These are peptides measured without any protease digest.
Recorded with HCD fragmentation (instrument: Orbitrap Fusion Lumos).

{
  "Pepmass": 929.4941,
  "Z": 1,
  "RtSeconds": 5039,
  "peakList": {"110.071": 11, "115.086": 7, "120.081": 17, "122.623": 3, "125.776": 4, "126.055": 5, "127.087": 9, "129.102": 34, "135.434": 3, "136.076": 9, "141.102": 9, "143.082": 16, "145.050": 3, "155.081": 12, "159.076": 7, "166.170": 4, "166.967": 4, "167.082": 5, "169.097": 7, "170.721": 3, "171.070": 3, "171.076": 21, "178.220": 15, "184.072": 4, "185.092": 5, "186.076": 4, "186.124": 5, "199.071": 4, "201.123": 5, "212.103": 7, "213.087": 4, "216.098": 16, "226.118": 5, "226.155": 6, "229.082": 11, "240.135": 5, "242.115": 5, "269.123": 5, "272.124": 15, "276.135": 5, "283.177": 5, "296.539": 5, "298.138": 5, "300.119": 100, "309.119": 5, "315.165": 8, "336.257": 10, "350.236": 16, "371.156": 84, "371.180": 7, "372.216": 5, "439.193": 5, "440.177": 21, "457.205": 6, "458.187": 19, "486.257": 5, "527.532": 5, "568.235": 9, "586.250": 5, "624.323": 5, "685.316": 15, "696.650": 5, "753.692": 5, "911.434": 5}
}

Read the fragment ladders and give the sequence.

The precursor has m/z 929.4941 and charge 1+, which gives a neutral mass of 928.487 Da.

The b series goes from the N-terminus, and its starting value is a proton (1.007):
b2 229.082: +228.075 = a gap that could be M + P, or N + N
b3 300.119: +71.037 = A
b4 371.156: +71.037 = A
b5 458.187: +87.031 = S
b6 586.250: +128.063 = Q
b7 685.316: +99.066 = V
End of the b ladder to MH+ - H2O: 226.17 = tentatively L/I + L/I

Reading, N- to C-terminus: (228.075 Da)AASQV(226.17 Da) (unresolved stretches are given as masses).

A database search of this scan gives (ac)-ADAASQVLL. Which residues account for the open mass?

The gap of 228.075 is (ac)-AD, calculated 228.075.
The gap of 226.17 is LL, calculated 226.168.
Whole peptide: calculated 928.487 Da, measured 928.487.

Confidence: 0.99
Assigned peaks: 115.086 (internal AA-CO) | 143.082 (internal AA) | 159.076 (internal AS) | 216.098 (internal SQ) | 229.082 (b2) | 272.124 (a3) | 300.119 (b3) | 315.165 (internal SQV) | 371.156 (b4) | 440.177 (b5-H2O) | 458.187 (b5) | 568.235 (b6-H2O) | 586.250 (b6) | 685.316 (b7)